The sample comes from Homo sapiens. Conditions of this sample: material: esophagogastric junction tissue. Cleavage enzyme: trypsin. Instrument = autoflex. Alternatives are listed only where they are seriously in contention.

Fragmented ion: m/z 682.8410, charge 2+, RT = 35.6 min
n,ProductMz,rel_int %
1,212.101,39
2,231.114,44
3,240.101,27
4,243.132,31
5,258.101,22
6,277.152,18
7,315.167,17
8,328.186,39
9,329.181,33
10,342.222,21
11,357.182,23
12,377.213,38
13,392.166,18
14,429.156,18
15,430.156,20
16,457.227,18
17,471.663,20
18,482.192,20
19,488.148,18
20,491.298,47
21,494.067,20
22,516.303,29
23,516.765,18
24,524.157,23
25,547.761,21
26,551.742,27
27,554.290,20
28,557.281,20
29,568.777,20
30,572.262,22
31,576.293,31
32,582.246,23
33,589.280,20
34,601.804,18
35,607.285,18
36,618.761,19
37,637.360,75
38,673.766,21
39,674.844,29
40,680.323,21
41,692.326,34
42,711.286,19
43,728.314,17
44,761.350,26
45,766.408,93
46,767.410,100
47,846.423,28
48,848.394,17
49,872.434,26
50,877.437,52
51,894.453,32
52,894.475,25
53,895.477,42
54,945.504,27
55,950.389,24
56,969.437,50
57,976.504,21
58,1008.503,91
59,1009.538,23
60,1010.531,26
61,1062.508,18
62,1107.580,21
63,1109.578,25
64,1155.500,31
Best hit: ADAVNQEFLTTR, secure, 99%
Elemental formula: C58H93N17O21; Monoisotopic mass: 1363.6732 Da; Mass error: -4.2 ppm; Matched intensity: 29%; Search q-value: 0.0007; Protein's organism: Homo sapiens; Precursor neutral mass: 1363.667 Da; Peptide ends: one end was not made by the enzyme; Order taken from the database: A1-A3, F8-L9, T10-R12
Peak identities:
* 377.21 = y3
* 637.36 = y5
* 766.41 = y6
* 894.48 = y7
* 1008.50 = y8
* 1107.58 = y9
* 554.29 = y9++
* 357.18 = b4
* 728.31 = b7
* 877.44 = y7-NH3
* 240.10 = b3-H2O
* 582.25 = b6-NH3
* 711.29 = b7-NH3
* 329.18 = a4